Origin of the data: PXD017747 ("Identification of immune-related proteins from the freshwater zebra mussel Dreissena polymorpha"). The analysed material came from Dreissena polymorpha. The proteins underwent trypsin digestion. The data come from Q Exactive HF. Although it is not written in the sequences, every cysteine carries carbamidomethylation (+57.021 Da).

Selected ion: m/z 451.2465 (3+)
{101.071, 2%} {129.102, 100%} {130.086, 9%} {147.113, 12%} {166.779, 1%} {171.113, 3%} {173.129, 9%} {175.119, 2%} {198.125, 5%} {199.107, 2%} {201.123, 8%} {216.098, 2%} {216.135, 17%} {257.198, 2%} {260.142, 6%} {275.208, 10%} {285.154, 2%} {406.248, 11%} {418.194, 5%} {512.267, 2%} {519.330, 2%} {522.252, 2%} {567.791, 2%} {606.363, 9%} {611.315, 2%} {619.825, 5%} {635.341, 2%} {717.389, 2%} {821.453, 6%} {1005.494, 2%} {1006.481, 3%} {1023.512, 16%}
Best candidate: ISKSDSQSLMKK (secure)
Mods: none
Chemical formula: C56H102N16O20S
Calculated mass: 1350.7177 Da
Share of listed intensity explained: 95%
Backbone bonds with an ion: 9 of 11
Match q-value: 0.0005
Protein: Arginine kinase (DPMN_045310, A0A9D4I1A3)
Location: 423-434
Observed mass: 1350.718 Da
Stretches of unproven order: S4-D5, S6-Q7
Assigned peaks:
101.07	imm Q
129.10	y1-H2O
130.09	y1-NH3
147.11	y1
173.13	a2
198.13	internal SK-H2O
201.12	b2
216.10	internal SQ
216.14	internal SK
257.20	y2-H2O
260.14	internal MK
275.21	y2
406.25	y3
418.19	internal SKSD
512.27	y9²⁺
519.33	y4
567.79	y10-NH3²⁺
606.36	y5
611.32	y11-NH3²⁺
619.83	y11²⁺
717.39	y6-NH3
821.45	y7
1005.49	y9-H2O
1006.48	y9-NH3
1023.51	y9